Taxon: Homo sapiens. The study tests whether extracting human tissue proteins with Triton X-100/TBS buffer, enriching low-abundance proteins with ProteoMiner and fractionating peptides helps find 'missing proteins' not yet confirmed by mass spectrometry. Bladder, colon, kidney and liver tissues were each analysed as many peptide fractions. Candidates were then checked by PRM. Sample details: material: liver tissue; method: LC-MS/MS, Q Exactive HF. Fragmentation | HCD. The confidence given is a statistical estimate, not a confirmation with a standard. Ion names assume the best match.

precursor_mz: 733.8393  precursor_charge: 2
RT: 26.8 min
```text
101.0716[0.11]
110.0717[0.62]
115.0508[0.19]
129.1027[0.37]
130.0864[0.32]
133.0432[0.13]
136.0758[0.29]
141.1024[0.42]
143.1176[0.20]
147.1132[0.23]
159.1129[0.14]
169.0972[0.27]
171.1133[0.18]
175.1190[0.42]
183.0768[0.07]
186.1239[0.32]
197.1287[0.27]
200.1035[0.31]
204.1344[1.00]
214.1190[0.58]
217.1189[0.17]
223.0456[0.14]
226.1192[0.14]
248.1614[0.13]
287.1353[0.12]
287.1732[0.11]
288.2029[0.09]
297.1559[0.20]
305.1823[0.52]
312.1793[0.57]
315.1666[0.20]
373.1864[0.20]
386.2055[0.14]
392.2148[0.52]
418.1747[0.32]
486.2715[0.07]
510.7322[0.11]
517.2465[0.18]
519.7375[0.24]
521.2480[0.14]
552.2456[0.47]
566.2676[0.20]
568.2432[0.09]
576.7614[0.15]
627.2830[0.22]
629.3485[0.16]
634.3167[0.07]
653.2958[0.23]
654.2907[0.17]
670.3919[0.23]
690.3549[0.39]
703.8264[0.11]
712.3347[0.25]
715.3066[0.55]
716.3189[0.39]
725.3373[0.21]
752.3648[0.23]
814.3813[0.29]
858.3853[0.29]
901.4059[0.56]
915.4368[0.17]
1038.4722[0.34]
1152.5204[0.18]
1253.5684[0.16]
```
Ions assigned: 204.1344 y2+, 305.1823 y3+, 392.2148 y4+, 552.2456 y5+, 715.3066 y6+, 814.3813 y7+, 901.4059 y8+, 1038.4722 y9+, 519.7375 y9++, 1152.5204 y10+, 576.7614 y10++, 1253.5684 y11+, 627.2830 y11++, 115.0508 b1+, 214.1190 b2+, 315.1666 b3+, 566.2676 b5+, 653.2958 b6+, 752.3648 b7+, 915.4368 b8+, 510.7322 y9-H2O++, 568.2432 y10-NH3++, 297.1559 b3-H2O+, 186.1239 a2+, 287.1732 a3+, 725.3373 precursor-NH3++, 110.0717 H immonium, 133.0432 C(cam) immonium, 136.0758 Y immonium
Potential peptides:
1. (carb)-AVTNHSVYC(cam)STKG (secure, 99%)
Mods: carbamylation on the N-terminus and carbamidomethylation on C9; Calculated monoisotopic mass: 1465.6620 Da; Error: +1.4 ppm; Cleavages seen: 11 of 12; Neutral mass: 1465.664 Da; Order taken from the database: K12-G13